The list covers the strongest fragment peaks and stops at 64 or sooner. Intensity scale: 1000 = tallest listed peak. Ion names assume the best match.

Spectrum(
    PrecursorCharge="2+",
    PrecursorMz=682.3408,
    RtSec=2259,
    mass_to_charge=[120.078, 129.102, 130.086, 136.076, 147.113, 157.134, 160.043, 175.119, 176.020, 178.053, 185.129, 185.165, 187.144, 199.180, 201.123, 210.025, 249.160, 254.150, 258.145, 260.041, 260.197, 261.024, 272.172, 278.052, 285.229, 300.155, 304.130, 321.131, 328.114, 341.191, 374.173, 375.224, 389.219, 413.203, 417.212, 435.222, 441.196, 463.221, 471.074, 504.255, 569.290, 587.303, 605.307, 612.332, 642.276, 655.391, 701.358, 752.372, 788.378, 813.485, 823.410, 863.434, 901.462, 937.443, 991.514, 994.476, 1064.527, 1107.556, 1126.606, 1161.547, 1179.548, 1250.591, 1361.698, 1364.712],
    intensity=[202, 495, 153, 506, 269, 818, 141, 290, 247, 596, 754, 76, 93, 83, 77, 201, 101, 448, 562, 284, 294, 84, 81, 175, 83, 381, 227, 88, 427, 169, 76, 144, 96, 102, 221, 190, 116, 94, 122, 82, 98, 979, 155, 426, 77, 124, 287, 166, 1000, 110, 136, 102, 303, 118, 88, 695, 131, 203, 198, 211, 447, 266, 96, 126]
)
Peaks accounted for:
y1: 147.113
y2: 260.197
y3: 375.224
y5: 587.303
y7: 788.378
y8: 901.462
y9: 1064.527
y10: 1179.548
y11: 1250.591
b2: 185.129
b3: 300.155
b4: 463.221
y1-H2O: 129.102
y1-NH3: 130.086
y5-H2O: 569.290
y10-H2O: 1161.547
a2: 157.134
a4: 435.222
internal-IS: 201.123
internal-PDD: 328.114
internal-PDDI: 441.196
Imm-Y: 136.076
What it could be:
- IAS[Formyl]YISNPDDIK (fairly high, 90%)
Error: +0.2 ppm; Share of listed intensity explained: 50%; Bonds covered: 9 of 11; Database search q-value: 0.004; From protein: Nitric-oxide reductase (MELA_02434, A0A564ZL33); Taxon: Candidatus Methylomirabilis; Observed mass: 1362.667 Da

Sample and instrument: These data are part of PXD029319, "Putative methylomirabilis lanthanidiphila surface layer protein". The sample was taken from Candidatus Methylomirabilis lanthanidiphila. Sample details: material: enriched S-layer patches from bioreactor enrichment culture; medium: nitrite mineral medium with methane; extract: S-layer enrichment (SDS boiling, ultracentrifugation). Proteins were subjected to digestion with trypsin. The data come from Q Exactive.